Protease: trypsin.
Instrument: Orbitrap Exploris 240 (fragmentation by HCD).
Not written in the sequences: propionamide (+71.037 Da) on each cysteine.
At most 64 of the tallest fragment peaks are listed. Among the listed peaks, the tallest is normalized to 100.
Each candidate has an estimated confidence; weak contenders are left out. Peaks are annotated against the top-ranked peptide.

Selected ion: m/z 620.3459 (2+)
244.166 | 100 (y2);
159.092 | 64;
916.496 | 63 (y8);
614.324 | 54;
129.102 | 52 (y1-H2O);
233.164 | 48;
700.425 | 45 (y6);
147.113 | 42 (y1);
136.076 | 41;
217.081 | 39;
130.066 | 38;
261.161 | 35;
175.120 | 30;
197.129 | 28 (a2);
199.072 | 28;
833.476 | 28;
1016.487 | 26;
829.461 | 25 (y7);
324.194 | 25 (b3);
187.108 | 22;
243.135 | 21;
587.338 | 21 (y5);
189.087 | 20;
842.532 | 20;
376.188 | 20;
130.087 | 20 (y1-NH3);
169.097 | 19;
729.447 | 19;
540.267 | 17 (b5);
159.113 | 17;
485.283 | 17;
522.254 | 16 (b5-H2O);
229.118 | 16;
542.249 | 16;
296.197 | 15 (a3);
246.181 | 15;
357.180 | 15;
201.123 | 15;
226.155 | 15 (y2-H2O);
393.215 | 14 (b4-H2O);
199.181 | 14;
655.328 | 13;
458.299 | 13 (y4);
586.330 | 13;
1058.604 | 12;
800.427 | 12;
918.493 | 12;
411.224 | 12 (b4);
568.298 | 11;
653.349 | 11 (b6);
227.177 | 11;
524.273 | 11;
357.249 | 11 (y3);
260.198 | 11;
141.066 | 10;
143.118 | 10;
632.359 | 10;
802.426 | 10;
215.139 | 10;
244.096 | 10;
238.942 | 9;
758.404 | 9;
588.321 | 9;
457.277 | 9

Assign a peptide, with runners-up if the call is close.
1. (pyro)-QLVSELETLPK: 99%

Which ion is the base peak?
The peak at m/z 244.166 is y2: the last 2 residues (PK), charge 1+.

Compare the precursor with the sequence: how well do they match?
Taking 620.3452 as the calculated m/z, the error equals +1.2 ppm.